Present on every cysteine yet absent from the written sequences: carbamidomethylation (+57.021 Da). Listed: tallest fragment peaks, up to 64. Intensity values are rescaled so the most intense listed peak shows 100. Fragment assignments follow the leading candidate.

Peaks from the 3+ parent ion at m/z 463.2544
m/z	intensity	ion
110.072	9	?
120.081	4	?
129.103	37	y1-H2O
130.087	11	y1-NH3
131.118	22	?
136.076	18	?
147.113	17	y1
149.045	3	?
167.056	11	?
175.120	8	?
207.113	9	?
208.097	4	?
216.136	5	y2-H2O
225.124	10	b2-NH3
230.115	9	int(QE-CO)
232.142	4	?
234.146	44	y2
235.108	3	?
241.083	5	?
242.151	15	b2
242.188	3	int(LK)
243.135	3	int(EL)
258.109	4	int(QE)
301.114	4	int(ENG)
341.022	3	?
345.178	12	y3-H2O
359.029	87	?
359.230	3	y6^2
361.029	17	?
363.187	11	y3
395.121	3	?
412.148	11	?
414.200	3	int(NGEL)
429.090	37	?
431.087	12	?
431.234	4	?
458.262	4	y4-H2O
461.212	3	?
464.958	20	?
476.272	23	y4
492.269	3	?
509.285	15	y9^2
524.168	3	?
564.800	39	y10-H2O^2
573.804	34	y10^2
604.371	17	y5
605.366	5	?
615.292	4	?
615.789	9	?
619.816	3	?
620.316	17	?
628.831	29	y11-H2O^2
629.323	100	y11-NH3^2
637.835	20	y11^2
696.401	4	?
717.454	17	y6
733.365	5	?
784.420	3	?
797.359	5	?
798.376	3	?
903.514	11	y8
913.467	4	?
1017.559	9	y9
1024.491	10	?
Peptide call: IQENGELKIESK [confident, 99%]
Mods: none; Molecular formula: C59H102N16O22; Matched intensity: 57%; Cleavages seen: 10 of 11; Taxon: Homo sapiens; Residues whose order the peaks leave open: G5-E6

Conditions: Source organism: Homo sapiens. Fragment ions were generated by HCD.